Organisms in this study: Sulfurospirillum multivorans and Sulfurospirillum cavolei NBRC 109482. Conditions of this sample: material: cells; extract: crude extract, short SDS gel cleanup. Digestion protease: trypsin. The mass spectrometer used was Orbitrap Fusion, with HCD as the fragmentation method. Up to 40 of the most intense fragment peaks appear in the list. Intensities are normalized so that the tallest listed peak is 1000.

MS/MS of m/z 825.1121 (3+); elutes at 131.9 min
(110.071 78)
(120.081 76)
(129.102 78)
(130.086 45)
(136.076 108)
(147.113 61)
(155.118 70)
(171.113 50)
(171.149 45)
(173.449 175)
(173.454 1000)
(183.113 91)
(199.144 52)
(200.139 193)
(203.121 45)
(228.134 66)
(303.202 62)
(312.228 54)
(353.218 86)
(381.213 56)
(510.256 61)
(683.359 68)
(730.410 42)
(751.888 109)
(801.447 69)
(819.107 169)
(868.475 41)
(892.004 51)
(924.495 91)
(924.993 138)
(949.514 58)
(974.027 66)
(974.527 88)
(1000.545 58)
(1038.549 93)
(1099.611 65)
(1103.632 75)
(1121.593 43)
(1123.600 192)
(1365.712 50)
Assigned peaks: {"110.071": "immonium H", "120.081": "immonium F", "129.102": "y1-H2O", "130.086": "y1-NH3", "147.113": "y1", "171.113": "internal GL", "171.149": "internal VV-CO", "199.144": "internal VV", "200.139": "a2", "228.134": "b2", "303.202": "y3", "381.213": "b4-NH3", "510.256": "b5-NH3", "683.359": "y13^2", "730.410": "y7", "751.888": "y14^2", "801.447": "y8", "819.107": "precursor-H2O^3", "924.495": "y17^2", "924.993": "y17^2 13C", "974.027": "y18^2", "974.527": "y18^2 13C", "1000.545": "y10", "1038.549": "y19^2", "1099.611": "y11", "1123.600": "y21^2", "1365.712": "y13"}
Candidate: QVGLEVFVVHHEVAQAQGEIGVK
Estimated confidence: 0.99
Mods: none
Formula: C111H177N31O33
Precursor error: +0.8 ppm
Backbone bonds with an ion: 12 of 22
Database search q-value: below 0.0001
From protein: Glutamine synthetase (glnA, A0AA86E056)
Position in protein: 208-230
Order not shown by the fragments: Q1-V2, G3-L4, F7-V9, H11-E12, A14-Q15, Q17-I20, G21-V22